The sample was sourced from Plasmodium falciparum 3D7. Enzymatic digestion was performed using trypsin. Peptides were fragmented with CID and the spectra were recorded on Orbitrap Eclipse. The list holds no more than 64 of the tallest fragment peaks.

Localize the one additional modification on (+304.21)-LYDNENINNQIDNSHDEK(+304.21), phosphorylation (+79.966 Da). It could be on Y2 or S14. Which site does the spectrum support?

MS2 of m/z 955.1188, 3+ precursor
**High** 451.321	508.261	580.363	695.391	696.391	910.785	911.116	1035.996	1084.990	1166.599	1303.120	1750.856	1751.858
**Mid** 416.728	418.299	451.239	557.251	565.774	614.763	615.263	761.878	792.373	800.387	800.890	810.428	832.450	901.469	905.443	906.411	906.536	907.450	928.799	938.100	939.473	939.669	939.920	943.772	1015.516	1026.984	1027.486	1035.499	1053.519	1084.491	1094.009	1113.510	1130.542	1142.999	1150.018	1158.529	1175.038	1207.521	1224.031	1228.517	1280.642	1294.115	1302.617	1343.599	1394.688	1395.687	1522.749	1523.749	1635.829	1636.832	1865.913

The observation of b3 at 696.391, b7 at 1166.599 and b12 at 1750.856 is consistent with S14 and inconsistent with Y2. The modified residue is S14: (+304.21)-LYDNENINNQIDNS(+79.97)HDEK(+304.21).

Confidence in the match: 99%
Annotated peaks: 696.39 = b3; 508.26 = y6-H3PO4^2+; 1751.86 = b12 iso1; 580.36 = y2; 1166.60 = b7; 695.39 = y3; 1036.00 = b15-H3PO4^2+; 451.32 = y1; 1084.99 = b15^2+; 1750.86 = b12; 1053.52 = b6; 939.47 = b5; 1280.64 = b8; 418.30 = b1; 1130.54 = y7-H3PO4; 1636.83 = b11 iso1; 901.47 = y5-H3PO4; 800.89 = y11-H3PO4^2+ iso1; 832.45 = y4; 1523.75 = b10 iso1; 1015.52 = y6-H3PO4; 1395.69 = b9 iso1; 557.25 = y6^2+; 451.24 = y5-H3PO4^2+; 1084.49 = y15^2+; 810.43 = b4; 565.77 = y7-H3PO4^2+; 1228.52 = y7; 1394.69 = b9; 1522.75 = b10; 1635.83 = b11; 615.26 = y7^2+ iso1; 1035.50 = b6-H2O; 416.73 = y4^2+; 800.39 = y11-H3PO4^2+; 614.76 = y7^2+